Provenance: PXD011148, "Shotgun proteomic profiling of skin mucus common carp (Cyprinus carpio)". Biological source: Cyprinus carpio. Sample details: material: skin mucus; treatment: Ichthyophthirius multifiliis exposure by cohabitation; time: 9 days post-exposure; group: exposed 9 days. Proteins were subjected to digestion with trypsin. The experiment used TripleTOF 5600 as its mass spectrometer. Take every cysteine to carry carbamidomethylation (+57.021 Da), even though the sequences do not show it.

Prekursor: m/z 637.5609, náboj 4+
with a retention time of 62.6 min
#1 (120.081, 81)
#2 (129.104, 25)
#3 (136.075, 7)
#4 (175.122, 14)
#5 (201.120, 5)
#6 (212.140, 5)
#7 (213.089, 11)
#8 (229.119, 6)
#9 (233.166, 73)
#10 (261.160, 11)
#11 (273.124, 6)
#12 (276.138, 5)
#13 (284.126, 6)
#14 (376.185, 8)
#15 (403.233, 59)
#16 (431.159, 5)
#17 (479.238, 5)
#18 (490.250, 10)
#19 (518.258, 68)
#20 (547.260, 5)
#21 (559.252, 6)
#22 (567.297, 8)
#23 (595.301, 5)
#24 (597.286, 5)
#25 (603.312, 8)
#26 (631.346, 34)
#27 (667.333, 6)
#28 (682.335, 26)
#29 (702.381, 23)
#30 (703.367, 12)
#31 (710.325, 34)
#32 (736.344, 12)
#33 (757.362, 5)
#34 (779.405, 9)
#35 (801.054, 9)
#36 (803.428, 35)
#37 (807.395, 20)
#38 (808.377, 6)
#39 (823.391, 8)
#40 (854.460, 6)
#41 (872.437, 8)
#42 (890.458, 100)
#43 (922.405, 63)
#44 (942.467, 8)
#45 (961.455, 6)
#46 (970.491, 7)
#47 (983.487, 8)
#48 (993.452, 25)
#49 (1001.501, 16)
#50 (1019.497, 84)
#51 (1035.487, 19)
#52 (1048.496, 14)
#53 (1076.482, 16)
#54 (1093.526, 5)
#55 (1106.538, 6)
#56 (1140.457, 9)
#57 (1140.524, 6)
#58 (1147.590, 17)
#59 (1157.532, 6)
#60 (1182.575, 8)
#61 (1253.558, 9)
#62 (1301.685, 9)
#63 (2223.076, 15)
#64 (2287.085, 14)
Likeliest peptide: FLDAFRGYPDAM[+15.9949]KESTAIDLDR - secure, 99%
Molecular formula: C112H171N29O37S; Theoretical neutral mass: 2546.2111 Da; Share of listed intensity explained: 62%; From protein: Uncharacterized protein LOC109067517 isoform X1 (LOC109067517, A0A9Q9Y7S7); Position in protein: 214-235; Neutral mass: 2546.214 Da; Order not shown by the fragments: F1-L2, A4-Y8, P9-D10, A11-M12, L20-D21
Marked peaks: 120.081 imm. F, 136.075 imm. Y, 175.122 y1, 213.089 internal PD, 229.119 internal LD, 233.166 a2, 261.160 b2, 273.124 y2-NH3, 276.138 internal M[+15.9949]K, 284.126 internal PDA, 376.185 b3, 403.233 y3, 431.159 internal PDAM[+15.9949], 518.258 y4, 559.252 internal PDAM[+15.9949]K, 631.346 y5, 702.381 y6, 803.428 y7, 872.437 y8-H2O, 890.458 y8, 970.491 b8, 1001.501 y9-H2O, 1019.497 y9, 1147.590 y10, 1182.575 b10, 2223.076 y20-CH4SO, 2287.085 y20